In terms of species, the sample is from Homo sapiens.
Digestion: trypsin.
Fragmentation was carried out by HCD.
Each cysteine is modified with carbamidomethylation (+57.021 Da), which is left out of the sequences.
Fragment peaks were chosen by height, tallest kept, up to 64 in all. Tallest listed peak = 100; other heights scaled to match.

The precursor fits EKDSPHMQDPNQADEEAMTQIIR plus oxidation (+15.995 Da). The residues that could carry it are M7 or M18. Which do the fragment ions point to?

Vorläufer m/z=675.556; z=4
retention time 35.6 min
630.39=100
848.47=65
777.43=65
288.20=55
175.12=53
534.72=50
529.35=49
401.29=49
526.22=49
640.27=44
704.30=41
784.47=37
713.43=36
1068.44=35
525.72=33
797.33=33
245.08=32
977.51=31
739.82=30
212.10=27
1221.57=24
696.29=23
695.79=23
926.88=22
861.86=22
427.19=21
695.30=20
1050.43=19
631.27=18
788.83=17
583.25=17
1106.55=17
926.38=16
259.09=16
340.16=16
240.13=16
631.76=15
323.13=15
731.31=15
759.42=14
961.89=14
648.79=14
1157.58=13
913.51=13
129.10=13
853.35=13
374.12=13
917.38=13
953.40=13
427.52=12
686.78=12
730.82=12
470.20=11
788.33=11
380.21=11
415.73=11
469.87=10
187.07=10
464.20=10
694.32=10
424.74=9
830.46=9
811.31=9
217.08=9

The evidence from b9^2 at 534.72, y6 at 777.43 and y7 at 848.47 fits M18 and not M7. So it is M18: EKDSPHMQDPNQADEEAM(+15.99)TQIIR.

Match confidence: 98%
Fragment assignments:
- y5, 630.39
- y7, 848.47
- y6, 777.43
- y2, 288.20
- y1, 175.12
- b9^2, 534.72
- y4, 529.35
- y3, 401.29
- int(PNQAD), 526.22
- b11^2, 640.27
- b12^2, 704.30
- y7-CH4SO, 784.47
- y6-CH4SO, 713.43
- b9, 1068.44
- b9-H2O^2, 525.72
- b14^2, 797.33
- int(DE), 245.08
- y8, 977.51
- b13^2, 739.82
- int(PN), 212.10
- y10, 1221.57
- b12-NH3^2 13C, 696.29
- b12-NH3^2, 695.79
- b16^2 13C, 926.88
- b15^2, 861.86
- b11^3, 427.19
- b12-H2O^2, 695.30
- b9-H2O, 1050.43
- b11-H2O^2, 631.27
- b14-NH3^2, 788.83
- b10^2, 583.25
- y9, 1106.55
- b16^2, 926.38
- int(EE), 259.09
- int(PNQ), 340.16
- b2-H2O, 240.13
- b11-NH3^2, 631.76
- b13-NH3^2, 731.31
- y6-H2O, 759.42
- b17^2, 961.89
- y10-CH4SO, 1157.58
- y8-CH4SO, 913.51
- int(DEE), 374.12
- b16-H2O^2, 917.38
- b13-H2O^2, 730.82
- b12^3 13C, 470.20
- b14-H2O^2, 788.33
- y6-H2O^2, 380.21
- y7-H2O^2, 415.73
- b12^3, 469.87
- int(AD), 187.07
- b6, 694.32
- y7^2, 424.74
- y7-H2O, 830.46
- int(DE-CO), 217.08